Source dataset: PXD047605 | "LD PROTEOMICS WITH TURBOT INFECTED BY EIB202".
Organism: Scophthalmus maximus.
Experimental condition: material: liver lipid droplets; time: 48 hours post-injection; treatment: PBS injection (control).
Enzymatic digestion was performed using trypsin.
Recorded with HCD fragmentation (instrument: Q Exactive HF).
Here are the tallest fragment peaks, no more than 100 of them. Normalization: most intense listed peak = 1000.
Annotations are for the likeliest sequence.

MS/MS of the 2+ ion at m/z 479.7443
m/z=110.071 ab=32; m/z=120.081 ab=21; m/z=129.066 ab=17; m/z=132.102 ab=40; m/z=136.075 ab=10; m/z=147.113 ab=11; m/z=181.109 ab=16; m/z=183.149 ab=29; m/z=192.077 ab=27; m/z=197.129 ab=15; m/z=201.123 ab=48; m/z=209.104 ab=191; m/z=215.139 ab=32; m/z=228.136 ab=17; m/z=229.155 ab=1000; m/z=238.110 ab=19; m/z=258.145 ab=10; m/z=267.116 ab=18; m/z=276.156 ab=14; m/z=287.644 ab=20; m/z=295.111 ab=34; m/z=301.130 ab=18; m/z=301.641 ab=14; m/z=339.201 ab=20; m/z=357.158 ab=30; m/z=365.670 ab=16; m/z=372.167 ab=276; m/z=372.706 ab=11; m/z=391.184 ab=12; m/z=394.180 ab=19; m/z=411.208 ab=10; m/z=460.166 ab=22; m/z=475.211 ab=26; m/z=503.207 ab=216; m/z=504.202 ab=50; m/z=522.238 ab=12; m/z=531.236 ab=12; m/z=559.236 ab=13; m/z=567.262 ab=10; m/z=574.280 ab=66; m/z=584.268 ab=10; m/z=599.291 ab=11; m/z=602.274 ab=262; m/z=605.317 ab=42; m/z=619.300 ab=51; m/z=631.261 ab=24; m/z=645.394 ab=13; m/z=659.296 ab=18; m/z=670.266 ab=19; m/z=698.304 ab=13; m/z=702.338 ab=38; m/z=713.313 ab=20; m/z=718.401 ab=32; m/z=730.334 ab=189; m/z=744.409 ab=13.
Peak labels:
imm(H) 110.071
y1 132.102
imm(Y) 136.075
a2 181.109
b2 209.104
internal VQ 228.136
y2 229.155
internal YM-CO 267.116
internal YM 295.111
internal HY 301.130
b5(2+) 301.641
y3-H2O 339.201
b6-NH3(2+) 357.158
b6(2+) 365.670
b3 372.167
internal YMV 394.180
a4 475.211
b4 503.207
internal YMVQ 522.238
internal HYMV 531.236
a5 574.280
b5-H2O 584.268
b5 602.274
a6 702.338
b6-NH3 713.313
b6 730.334
Rank 1: AHYMVQPL
Confidence in the match: very strong
Other possibilities: nothing close
Elemental formula: C44H67N11O11S; Precursor error: -0.2 ppm; Share of listed intensity explained: 81%; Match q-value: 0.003; Precursor neutral mass: 957.474 Da